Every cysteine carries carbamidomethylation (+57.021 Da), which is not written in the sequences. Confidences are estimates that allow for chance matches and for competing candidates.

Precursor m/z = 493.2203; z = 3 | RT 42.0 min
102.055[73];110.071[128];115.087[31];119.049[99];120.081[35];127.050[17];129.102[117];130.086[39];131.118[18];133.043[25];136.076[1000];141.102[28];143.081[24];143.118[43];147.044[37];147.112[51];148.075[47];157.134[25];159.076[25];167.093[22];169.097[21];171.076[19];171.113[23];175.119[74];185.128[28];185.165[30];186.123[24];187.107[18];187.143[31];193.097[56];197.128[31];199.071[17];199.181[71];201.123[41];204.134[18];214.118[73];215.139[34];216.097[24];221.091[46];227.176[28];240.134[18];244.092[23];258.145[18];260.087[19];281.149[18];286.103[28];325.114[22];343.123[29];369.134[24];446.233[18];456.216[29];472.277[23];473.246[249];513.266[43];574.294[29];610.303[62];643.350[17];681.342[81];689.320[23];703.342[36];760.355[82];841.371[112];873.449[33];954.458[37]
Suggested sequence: YGDSTLCAHPNSR
Probability correct: 99%
Precursor error: -1.7 ppm; Intensity explained: 56%; Bonds covered: 7 of 12; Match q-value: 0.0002; Source protein: phosphoenolpyruvate carboxykinase (GTP) (pck2, Q6P3H6); Protein positions: 402-414; Observed mass: 1476.639 Da; Order not shown by the fragments: Y1-G2, D3-T5, P10-S12
Identified fragments: 175.119 -> y1 | 473.246 -> y4 | 610.303 -> y5 | 681.342 -> y6 | 841.371 -> y7 | 954.458 -> y8 | 221.091 -> b2 | 456.216 -> y4-NH3 | 193.097 -> a2 | 187.143 -> internal-TL-CO | 197.128 -> internal-TL-H2O | 215.139 -> internal-TL | 260.087 -> internal-GDS | 369.134 -> internal-CAH | 110.071 -> Imm-H | 133.043 -> Imm-C(cam) | 136.076 -> Imm-Y

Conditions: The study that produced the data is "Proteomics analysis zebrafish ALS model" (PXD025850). Organism(s): Danio rerio. Larvae lysed, TCA/acetone precipitation, urea, DTT reduction, iodoacetamide alkylation, trypsin digestion, C18 ZipTip cleanup; Easy-nLC II nanoLC on C18 column coupled to Q Exactive, data-dependent top17, 140 min gradient. The sample: material: whole larvae; time: 6 days post fertilization. Digestion of the proteins employed trypsin. The mass spectrometer was Q Exactive.